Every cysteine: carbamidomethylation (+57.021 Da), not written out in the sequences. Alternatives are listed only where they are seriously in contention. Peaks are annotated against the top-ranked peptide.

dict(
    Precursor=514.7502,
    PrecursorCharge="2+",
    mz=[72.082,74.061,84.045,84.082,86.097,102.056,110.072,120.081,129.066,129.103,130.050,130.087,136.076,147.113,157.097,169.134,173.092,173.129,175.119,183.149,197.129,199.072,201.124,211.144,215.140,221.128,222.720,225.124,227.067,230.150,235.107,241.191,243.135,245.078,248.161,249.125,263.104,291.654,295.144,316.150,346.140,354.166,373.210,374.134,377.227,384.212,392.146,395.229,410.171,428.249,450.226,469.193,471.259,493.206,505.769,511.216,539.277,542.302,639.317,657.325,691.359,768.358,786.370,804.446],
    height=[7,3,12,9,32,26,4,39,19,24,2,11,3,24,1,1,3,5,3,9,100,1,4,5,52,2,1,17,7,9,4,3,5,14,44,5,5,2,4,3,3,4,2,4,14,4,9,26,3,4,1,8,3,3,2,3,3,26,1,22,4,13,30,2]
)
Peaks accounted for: y1 +K 147.113; y2 +T 248.161; y3 +F 395.229; y4 +F 542.302; y5 +D 657.325; y6 +E 786.370; y7++ +I 450.226; b2 +EI 243.135; y1-H2O 129.103; y1-NH3 130.087; y2-H2O 230.150; y5-H2O 639.317; y6-H2O 768.358; b2-H2O 225.124; b3-H2O 354.166; b4-H2O 469.193; a1 102.056; a2 215.140; FT-CO internal 221.128; ED-H2O internal 227.067; DF-CO internal 235.107; ED internal 245.078; FT internal 249.125; DF internal 263.104; FF internal 295.144; EDF-H2O internal 374.134; EDF internal 392.146; DFF internal 410.171; DFFT internal 511.216; Imm-T 74.061; Imm-E-H2O 84.045; Imm-K-NH3 84.082; Imm-L/I 86.097; Imm-F 120.081
Matches:
#1 EIEDFFTK (prob. 99%)
Mods: none
Formula: C48H69N9O16
Monoisotopic mass: 1027.4862 Da
Precursor error: -0.4 ppm
Explained intensity: 69%
Bond coverage: 7 of 7
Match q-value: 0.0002
Protein's organism: Sordaria macrospora
Observed mass: 1027.486 Da
Order taken from the database: none

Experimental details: organism=Sordaria macrospora. Proteolysis: trypsin. These spectra were measured on Q Exactive HF. Charge deconvolution was applied to those fragments whose charge was readable.